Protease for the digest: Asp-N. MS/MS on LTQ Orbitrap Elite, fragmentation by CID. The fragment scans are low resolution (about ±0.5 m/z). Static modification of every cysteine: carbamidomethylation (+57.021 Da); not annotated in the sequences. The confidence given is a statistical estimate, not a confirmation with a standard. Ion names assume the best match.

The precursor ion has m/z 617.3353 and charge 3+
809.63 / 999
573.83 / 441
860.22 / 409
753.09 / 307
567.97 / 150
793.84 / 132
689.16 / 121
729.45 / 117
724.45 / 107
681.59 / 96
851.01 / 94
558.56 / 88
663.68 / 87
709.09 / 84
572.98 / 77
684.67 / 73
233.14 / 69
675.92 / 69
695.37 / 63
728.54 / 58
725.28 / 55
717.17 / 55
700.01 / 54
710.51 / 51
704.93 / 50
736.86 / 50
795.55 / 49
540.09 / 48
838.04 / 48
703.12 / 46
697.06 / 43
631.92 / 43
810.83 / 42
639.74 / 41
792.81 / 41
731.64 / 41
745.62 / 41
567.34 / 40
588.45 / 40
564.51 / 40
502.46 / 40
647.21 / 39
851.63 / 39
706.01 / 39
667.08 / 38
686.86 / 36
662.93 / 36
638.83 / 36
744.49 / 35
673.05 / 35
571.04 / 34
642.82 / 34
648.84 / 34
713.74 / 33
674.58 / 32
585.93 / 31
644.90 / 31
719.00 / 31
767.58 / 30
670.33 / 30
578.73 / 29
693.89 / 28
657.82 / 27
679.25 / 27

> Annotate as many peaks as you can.
  233.14 y(2)
  588.45 y(6)
  558.56 b(9)++
  689.16 b(11)++
  753.09 b(13)++
  809.63 b(14)++
  860.22 b(15)++
  573.83 b(15)+++
  851.01 b(15)-H2O++
  567.97 b(15)-H2O+++ or b(15)-NH3+++
  724.45 b(12)++ or y(13)-H2O++

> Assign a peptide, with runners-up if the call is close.
DRLPLSRNYFNAGLTL
Confidence: 0.99